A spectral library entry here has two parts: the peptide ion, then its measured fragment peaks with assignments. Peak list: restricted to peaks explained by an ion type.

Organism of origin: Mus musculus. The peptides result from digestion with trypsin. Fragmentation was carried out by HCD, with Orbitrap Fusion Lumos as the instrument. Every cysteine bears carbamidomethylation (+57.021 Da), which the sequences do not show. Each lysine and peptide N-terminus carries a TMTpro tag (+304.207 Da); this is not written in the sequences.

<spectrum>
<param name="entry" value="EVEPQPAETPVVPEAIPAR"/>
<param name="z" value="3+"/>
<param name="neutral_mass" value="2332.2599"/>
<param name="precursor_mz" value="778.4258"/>
<moz>141.102 169.097 169.134 175.119 197.129 198.123 201.087 209.092 226.119 227.103 231.098 296.198 298.140 298.176 305.215 326.182 343.209 355.162 377.216 394.209 399.188 406.263 411.223 434.257 456.293 505.333 527.330 533.326 593.332 634.375 656.375 662.369 753.427 759.422 852.496 859.486 869.471 887.481 951.565 1048.616 1055.569 1149.664 1184.612 1260.693 1278.705 1349.740 1428.787 1446.796</moz>
<i>11 20 10 7 20 3 3 2 25 4 3 5 34 3 4 9 11 2 7 2 13 3 5 20 4 4 16 26 3 8 5 100 67 8 13 15 6 75 9 96 3 19 5 4 12 4 3 15</i>
<annotation>"PA-CO internal" "PA internal" "PV-CO internal" "y(1)" "PV internal" "PQ-CO internal" "AE internal" "EP-H2O internal" "PQ internal" "EP internal" "ET internal" "PVV internal" "PAE internal" "TPV internal" "whole tag" "y(3)-NH3" "y(3)" "EPQ internal" "y(7)++" "PQPA internal" "PAET internal" "a(1)" "PEAI internal" "b(1)" "y(4)" "a(2)" "y(5)" "b(2)" "PVVPEA internal" "a(3)" "y(6)" "b(3)" "y(7)" "b(4)" "y(8)" "a(5)" "b(5)-H2O" "b(5)" "y(9)" "y(10)" "b(7)" "y(11)" "b(8)" "y(12)-H2O" "y(12)" "y(13)" "y(14)-H2O" "y(14)"</annotation>
</spectrum>
Confidence: near certain, 99%